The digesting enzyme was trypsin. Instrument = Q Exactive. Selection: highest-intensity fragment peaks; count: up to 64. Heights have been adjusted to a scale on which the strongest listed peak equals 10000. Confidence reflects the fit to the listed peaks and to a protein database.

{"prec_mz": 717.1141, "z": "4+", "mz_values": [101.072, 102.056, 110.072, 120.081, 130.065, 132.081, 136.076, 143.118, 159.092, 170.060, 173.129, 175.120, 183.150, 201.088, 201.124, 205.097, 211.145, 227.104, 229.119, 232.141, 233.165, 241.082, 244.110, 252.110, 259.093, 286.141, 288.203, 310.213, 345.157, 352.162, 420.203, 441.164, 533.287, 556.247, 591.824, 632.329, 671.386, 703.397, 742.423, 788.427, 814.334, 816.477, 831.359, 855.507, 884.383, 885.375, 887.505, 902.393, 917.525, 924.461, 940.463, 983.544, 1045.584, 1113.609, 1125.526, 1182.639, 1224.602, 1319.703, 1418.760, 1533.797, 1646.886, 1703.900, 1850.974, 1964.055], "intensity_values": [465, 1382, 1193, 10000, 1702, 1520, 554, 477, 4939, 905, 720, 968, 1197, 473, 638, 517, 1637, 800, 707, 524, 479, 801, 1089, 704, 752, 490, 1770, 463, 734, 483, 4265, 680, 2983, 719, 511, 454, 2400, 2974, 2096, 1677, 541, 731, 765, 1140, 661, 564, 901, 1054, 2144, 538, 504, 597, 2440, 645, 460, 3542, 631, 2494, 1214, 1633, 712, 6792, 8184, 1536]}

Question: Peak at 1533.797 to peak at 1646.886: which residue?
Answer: The distance between the peaks is 113.089, which fits the residue mass of leucine or isoleucine (L/I), 113.084.

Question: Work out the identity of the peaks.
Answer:
101.072  imm Q
102.056  imm E
110.072  imm H
120.081  imm F
159.092  imm W
173.129  int TV-CO
175.120  y1
201.088  int EA
201.124  int TV
205.097  int FG
229.119  int VE
232.141  y2
241.082  int EE-H2O
244.110  b2
259.093  int EE
286.141  int GID
345.157  b3
352.162  int DVH
420.203  y4
533.287  y5
591.824  y11++
703.397  y7
816.477  y8
831.359  b7
884.383  b8-H2O
902.393  b8
917.525  y9
1045.584  y10
1182.639  y11
1319.703  y12
1418.760  y13
1533.797  y14
1646.886  y15
1703.900  y16
1850.974  y17
1964.055  y18

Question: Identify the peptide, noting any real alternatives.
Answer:
1) WGTVEEEALFGIDVHHQTLGIIGMGR	99%

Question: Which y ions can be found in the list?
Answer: y1, y2, y4, y5, y7, y8, y9, y10, y11, y12, y13, y14, y15, y16, y17 and y18.

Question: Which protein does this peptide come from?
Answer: Probable 2-ketogluconate reductase (yvcT, O32264), residues 133 to 158.